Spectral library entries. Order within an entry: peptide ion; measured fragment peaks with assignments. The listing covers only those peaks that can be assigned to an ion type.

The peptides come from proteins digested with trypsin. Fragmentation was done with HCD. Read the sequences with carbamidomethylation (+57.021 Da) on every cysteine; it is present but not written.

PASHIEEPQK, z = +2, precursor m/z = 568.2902
129.101 (100) (y1-H2O); 130.087 (34) (y1-NH3); 141.102 (34) (a2); 147.113 (42) (y1);
169.097 (28) (b2); 225.098 (26) (int. SH); 226.119 (28) (int. PQ); 372.225 (74) (y3);
393.190 (54) (b4); 431.210 (24) (b8 2+); 519.767 (26) (y9 2+); 764.358 (34) (b7);
967.488 (24) (y8)
ID confidence: 99%

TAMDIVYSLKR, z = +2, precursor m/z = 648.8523
136.075 (5) (Imm-Y); 145.097 (64) (a2); 173.092 (74) (b2); 175.119 (23) (y1);
201.124 (8) (int. SL); 219.080 (4) (int. MD-CO); 229.119 (4) (int. DI); 247.074 (24) (int. MD);
286.187 (4) (y2-NH3); 303.215 (8) (y2); 304.132 (4) (b3); 318.113 (9) (int. AMD);
360.158 (10) (int. MDI); 401.149 (7) (b4-H2O); 416.296 (5) (y3); 419.160 (36) (b4);
439.773 (6) (y7 2+); 497.289 (8) (y8 2+); 503.329 (25) (y4); 504.249 (7) (a5);
532.243 (6) (b5); 562.806 (14) (y9 2+); 598.327 (5) (y10 2+); 613.300 (3) (b6-H2O);
666.392 (87) (y5); 748.437 (4) (y6-NH3); 765.461 (100) (y6); 878.545 (48) (y7);
993.572 (71) (y8); 1124.615 (51) (y9)
ID confidence: 99%